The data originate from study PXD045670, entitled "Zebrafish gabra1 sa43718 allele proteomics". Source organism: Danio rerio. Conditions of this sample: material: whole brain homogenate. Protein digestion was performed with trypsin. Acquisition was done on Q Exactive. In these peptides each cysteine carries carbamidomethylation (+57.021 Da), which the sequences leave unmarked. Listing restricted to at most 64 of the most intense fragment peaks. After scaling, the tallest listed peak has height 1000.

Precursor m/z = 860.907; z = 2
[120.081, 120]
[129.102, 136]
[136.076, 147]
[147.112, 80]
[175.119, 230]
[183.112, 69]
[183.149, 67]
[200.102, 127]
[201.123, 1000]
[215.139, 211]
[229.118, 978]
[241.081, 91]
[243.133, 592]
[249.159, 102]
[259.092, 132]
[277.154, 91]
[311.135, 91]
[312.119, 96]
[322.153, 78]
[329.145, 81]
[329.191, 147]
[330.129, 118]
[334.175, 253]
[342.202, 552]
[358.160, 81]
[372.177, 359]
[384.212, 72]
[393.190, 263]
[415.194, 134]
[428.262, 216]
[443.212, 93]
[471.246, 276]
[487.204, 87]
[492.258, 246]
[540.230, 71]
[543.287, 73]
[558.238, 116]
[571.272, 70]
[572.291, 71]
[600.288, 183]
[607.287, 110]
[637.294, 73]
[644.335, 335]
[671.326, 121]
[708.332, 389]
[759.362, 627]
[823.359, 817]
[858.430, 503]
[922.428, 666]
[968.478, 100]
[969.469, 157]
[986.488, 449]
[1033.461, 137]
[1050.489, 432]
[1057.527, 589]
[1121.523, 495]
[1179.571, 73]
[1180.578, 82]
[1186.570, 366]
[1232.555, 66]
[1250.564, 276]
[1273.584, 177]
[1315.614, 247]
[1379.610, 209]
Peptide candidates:
- DILEEAQVDTDVAM[+15.9949]R - very strong, 99%
Modified residues: oxidation on M14; Molecular formula: C70H117N19O29S; Intensity explained: 85%; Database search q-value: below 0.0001; Protein: Titin isoform X1 (ttn.1, A0AC58GHJ4); Organism: Danio rerio; Neutral mass: 1719.799 Da
Fragment matches:
[120.081, 120] (none)
[129.102, 136] (none)
[136.076, 147] (none)
[147.112, 80] (none)
[175.119, 230] (y1)
[183.112, 69] (none)
[183.149, 67] (none)
[200.102, 127] (int(AQ))
[201.123, 1000] (a2)
[215.139, 211] (int(LE-CO))
[229.118, 978] (b2)
[241.081, 91] (int(EE-H2O))
[243.133, 592] (int(LE))
[249.159, 102] (none)
[259.092, 132] (int(EE))
[277.154, 91] (none)
[311.135, 91] (int(EAQ-H2O))
[312.119, 96] (int(EEA-H2O))
[322.153, 78] (y2)
[329.145, 81] (int(EAQ))
[329.191, 147] (y3-CH4SO)
[330.129, 118] (int(EEA))
[334.175, 253] (none)
[342.202, 552] (b3)
[358.160, 81] (none)
[372.177, 359] (int(LEE))
[384.212, 72] (none)
[393.190, 263] (y3)
[415.194, 134] (none)
[428.262, 216] (y4-CH4SO)
[443.212, 93] (int(LEEA))
[471.246, 276] (b4)
[487.204, 87] (none)
[492.258, 246] (y4)
[540.230, 71] (none)
[543.287, 73] (y5-CH4SO)
[558.238, 116] (none)
[571.272, 70] (none)
[572.291, 71] (a5)
[600.288, 183] (b5)
[607.287, 110] (y5)
[637.294, 73] (none)
[644.335, 335] (y6-CH4SO)
[671.326, 121] (b6)
[708.332, 389] (y6)
[759.362, 627] (y7-CH4SO)
[823.359, 817] (y7)
[858.430, 503] (y8-CH4SO)
[922.428, 666] (y8)
[968.478, 100] (none)
[969.469, 157] (none)
[986.488, 449] (y9-CH4SO)
[1033.461, 137] (y9-NH3)
[1050.489, 432] (y9)
[1057.527, 589] (y10-CH4SO)
[1121.523, 495] (y10)
[1179.571, 73] (none)
[1180.578, 82] (none)
[1186.570, 366] (y11-CH4SO)
[1232.555, 66] (y11-H2O)
[1250.564, 276] (y11)
[1273.584, 177] (none)
[1315.614, 247] (y12-CH4SO)
[1379.610, 209] (y12)